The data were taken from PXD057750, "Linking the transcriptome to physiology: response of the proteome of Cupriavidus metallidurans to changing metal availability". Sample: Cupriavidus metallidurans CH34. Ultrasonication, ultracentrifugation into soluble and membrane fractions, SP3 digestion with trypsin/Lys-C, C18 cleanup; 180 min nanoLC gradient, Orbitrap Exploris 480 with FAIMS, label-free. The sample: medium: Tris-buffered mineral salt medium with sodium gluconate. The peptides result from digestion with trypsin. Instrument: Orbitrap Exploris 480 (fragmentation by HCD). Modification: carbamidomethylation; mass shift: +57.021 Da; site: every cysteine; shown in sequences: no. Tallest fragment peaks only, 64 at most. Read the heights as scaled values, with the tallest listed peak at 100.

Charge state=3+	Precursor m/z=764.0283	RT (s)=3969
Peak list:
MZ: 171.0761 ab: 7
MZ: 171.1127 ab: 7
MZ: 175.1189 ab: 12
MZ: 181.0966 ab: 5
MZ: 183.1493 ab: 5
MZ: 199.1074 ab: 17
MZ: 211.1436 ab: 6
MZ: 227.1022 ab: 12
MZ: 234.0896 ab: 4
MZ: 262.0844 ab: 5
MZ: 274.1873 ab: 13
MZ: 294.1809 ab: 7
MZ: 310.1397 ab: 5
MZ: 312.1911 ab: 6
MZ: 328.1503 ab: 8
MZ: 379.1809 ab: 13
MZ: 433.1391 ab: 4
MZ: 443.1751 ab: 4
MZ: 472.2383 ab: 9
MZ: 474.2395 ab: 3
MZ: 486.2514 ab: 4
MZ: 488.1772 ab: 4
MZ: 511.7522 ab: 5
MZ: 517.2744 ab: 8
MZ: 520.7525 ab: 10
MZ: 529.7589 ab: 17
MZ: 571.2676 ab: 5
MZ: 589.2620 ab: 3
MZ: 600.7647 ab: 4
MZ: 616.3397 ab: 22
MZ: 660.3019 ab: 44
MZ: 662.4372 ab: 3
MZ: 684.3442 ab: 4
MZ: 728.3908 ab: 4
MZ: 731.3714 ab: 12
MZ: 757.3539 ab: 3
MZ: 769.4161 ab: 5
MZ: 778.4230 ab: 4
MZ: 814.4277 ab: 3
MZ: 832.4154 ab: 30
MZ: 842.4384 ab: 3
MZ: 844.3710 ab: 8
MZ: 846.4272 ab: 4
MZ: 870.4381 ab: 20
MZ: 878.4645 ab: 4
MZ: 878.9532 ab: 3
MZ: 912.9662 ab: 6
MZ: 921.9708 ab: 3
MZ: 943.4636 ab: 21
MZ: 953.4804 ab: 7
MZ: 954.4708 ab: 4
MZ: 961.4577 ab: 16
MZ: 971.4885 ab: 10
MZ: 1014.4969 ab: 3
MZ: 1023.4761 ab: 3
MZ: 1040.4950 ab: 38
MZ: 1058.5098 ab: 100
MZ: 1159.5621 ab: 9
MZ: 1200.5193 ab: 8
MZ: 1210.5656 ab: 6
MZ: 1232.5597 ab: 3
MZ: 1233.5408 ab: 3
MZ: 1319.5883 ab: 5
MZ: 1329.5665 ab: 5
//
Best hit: KVMDDAPLTCTPETDVNEVR
Estimated confidence: confident, 99%
Modifications: only the fixed ones; Formula: C94H156N26O36S2; Monoisotopic mass: 2289.0617 Da; Error: +0.6 ppm; Explained intensity: 78%; Backbone bonds with an ion: 15 of 19; Protein match: CBS domain-containing protein (Rmet_1135, Q1LPA5); Residues: 73-92; Stretches of unproven order: K1-D4, N17-E18
Ions assigned:
y1 175.12
y2 274.19
y4 517.27
y5 616.34
y6 731.37
y7 832.42
y8 961.46
y9 1058.51
y9 2+ 529.76
y10 1159.56
y11 1319.59
b4 474.24
b5 589.26
b6 660.30
b7 757.35
b7 2+ 379.18
b8 870.44
b9 971.49
b9 2+ 486.25
b11 1232.56
y9-H2O 1040.50
y9-H2O 2+ 520.75
b2-NH3 211.14
b9-H2O 953.48
a8 842.44
int TP-CO 171.11
int TP-H2O 181.10
int TP 199.11
int PE 227.10
int TC-CO 234.09
int TC 262.08
int PLT-H2O 294.18
int TPE-H2O 310.14
int PLT 312.19
int TPE 328.15
int MDDA 433.14
int PETD 443.18
int CTPE 488.18